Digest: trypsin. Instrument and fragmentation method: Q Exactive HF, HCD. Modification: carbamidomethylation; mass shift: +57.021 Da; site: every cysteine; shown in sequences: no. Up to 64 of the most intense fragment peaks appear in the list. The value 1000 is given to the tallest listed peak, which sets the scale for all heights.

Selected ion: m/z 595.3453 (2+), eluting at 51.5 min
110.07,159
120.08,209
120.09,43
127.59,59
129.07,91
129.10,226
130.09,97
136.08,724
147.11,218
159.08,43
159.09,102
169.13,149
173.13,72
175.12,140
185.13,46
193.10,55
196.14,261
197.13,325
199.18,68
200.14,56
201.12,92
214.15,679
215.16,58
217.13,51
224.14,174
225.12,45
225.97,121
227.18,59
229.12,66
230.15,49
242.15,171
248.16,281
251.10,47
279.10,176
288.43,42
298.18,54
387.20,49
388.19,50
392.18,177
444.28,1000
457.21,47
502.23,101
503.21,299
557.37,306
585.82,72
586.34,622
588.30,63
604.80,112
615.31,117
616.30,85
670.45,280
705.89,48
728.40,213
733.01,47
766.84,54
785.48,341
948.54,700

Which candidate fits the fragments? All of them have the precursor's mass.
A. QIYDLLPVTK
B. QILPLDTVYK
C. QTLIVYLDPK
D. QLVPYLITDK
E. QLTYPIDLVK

QIYDLLPVTK, choice A. b and y ion matches: 8 for A, 3 for B, 1 for C, 3 for D and 3 for E.

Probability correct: 0.99
Ions assigned: 129.10 = y1-H2O, 130.09 = y1-NH3, 136.08 = Imm-Y, 147.11 = y1, 169.13 = int PV-CO, 173.13 = int VT-CO, 197.13 = int PV, 199.18 = int LL-CO, 201.12 = int VT, 214.15 = a2, 224.14 = b2-H2O, 225.12 = b2-NH3, 227.18 = int LL, 229.12 = int DL, 230.15 = y2-H2O, 242.15 = b2, 248.16 = y2, 251.10 = int YD-CO, 279.10 = int YD, 298.18 = int PVT, 387.20 = b3-H2O, 388.19 = b3-NH3, 392.18 = int IYD, 444.28 = y4, 502.23 = b4-H2O, 503.21 = b4-NH3, 557.37 = y5, 586.34 = parent-H2O^2, 615.31 = b5-H2O, 616.30 = b5-NH3, 670.45 = y6, 728.40 = b6-H2O, 785.48 = y7, 948.54 = y8